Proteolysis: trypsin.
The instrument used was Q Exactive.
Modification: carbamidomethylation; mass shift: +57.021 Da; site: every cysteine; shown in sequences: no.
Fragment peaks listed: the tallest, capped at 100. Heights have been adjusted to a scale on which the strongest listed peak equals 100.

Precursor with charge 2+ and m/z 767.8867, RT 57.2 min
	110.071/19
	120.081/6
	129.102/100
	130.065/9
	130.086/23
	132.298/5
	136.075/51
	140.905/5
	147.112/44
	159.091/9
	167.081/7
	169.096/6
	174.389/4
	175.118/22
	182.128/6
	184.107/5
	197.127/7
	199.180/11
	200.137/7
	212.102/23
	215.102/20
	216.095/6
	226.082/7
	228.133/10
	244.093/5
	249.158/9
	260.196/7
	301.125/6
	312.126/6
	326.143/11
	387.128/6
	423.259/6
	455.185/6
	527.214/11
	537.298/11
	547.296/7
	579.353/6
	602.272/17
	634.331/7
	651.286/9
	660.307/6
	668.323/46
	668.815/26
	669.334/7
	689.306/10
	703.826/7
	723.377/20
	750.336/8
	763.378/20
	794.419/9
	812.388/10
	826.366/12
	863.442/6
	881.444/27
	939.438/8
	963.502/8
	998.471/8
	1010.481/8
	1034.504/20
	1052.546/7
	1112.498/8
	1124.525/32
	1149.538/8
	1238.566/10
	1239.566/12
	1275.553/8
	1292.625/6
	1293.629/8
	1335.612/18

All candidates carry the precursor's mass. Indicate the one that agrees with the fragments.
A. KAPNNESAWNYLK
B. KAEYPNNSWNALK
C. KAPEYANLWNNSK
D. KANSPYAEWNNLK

Choice A (KAPNNESAWNYLK). b and y ion matches: 18 for A, 7 for B, 6 for C and 7 for D.

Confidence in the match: 99%
Fragment ions: 147.112 y_1, 260.196 y_2, 423.259 y_3, 537.298 y_4, 723.377 y_5, 794.419 y_6, 881.444 y_7, 1010.481 y_8, 1124.525 y_9, 1238.566 y_10, 1335.612 y_11, 668.323 y_11^2+, 703.826 y_12^2+, 200.137 b_2, 812.388 b_8, 998.471 b_9, 1112.498 b_10, 1275.553 b_11, 129.102 y_1-18, 130.086 y_1-17, 863.442 y_7-18, 182.128 b_2-18, 169.096 AP internal, 184.107 PN-28 internal, 212.102 PN internal, 301.125 WN internal, 326.143 PNN internal, 455.185 PNNE internal, 136.075 Y immonium, 159.091 W immonium, 1239.566 y_10 isotope